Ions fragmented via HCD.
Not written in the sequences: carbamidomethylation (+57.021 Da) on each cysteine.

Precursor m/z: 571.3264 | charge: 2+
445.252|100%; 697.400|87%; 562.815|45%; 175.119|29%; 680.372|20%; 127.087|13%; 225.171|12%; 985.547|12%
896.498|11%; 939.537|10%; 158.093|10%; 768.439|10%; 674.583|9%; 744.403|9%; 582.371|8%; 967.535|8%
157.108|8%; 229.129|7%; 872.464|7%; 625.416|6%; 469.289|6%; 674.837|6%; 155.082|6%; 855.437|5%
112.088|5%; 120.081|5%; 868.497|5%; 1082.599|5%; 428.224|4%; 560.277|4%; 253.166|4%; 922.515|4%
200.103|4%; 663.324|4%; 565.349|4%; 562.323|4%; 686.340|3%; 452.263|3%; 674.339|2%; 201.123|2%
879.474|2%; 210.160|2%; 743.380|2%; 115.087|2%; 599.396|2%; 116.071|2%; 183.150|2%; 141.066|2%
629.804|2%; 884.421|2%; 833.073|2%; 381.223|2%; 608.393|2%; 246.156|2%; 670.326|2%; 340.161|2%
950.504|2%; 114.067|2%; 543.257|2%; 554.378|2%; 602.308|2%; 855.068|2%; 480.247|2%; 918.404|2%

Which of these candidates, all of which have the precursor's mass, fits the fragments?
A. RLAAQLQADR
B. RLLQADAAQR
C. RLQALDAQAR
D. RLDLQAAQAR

Answer C: RLQALDAQAR. Matched b and y ions by option: 4 for A, 9 for B, 13 for C and 9 for D.

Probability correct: 99%
Fragment assignments:
| m/z | ion |
|---|---|
| 175.119 | y1 |
| 246.156 | y2 |
| 445.252 | y4 |
| 560.277 | y5 |
| 744.403 | y7 |
| 872.464 | y8 |
| 985.547 | y9 |
| 469.289 | b4 |
| 582.371 | b5 |
| 697.400 | b6 |
| 768.439 | b7 |
| 896.498 | b8 |
| 967.535 | b9 |
| 157.108 | y1-H2O |
| 158.093 | y1-NH3 |
| 229.129 | y2-NH3 |
| 428.224 | y4-NH3 |
| 543.257 | y5-NH3 |
| 855.437 | y8-NH3 |
| 253.166 | b2-NH3 |
| 381.223 | b3-NH3 |
| 452.263 | b4-NH3 |
| 565.349 | b5-NH3 |
| 680.372 | b6-NH3 |
| 879.474 | b8-NH3 |
| 950.504 | b9-NH3 |
| 554.378 | a5 |
| 868.497 | a8 |
| 939.537 | a9 |
| 562.323 | prec-H2O^2+ |
| 562.815 | prec-NH3^2+ |
| 200.103 | internal QA |
| 112.088 | Imm-R-NH3 |